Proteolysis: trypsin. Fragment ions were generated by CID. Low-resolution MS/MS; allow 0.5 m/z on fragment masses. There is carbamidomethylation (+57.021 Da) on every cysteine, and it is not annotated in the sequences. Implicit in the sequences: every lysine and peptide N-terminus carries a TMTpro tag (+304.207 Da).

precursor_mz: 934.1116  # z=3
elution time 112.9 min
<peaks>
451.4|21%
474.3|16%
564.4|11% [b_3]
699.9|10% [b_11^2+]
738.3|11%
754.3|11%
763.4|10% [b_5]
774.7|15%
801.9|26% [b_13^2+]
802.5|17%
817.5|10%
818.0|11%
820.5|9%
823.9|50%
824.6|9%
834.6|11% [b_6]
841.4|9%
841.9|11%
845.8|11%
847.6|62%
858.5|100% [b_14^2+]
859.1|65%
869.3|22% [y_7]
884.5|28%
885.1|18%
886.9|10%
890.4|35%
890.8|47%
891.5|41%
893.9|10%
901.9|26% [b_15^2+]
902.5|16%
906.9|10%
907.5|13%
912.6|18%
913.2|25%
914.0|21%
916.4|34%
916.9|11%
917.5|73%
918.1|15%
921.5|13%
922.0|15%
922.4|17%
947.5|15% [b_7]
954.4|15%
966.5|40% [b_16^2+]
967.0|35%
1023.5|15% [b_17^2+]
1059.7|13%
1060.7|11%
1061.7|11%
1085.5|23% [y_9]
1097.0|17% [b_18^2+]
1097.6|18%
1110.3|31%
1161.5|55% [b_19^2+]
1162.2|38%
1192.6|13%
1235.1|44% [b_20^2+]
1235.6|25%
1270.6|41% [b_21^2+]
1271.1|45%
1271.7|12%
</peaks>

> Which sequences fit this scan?
TSAAQAIHPGCGFLSENM(ox)EFAEL (confident)

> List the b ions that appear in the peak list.
b3, b5, b6, b7, b11, b13, b14, b15, b16, b17, b18, b19, b20 and b21.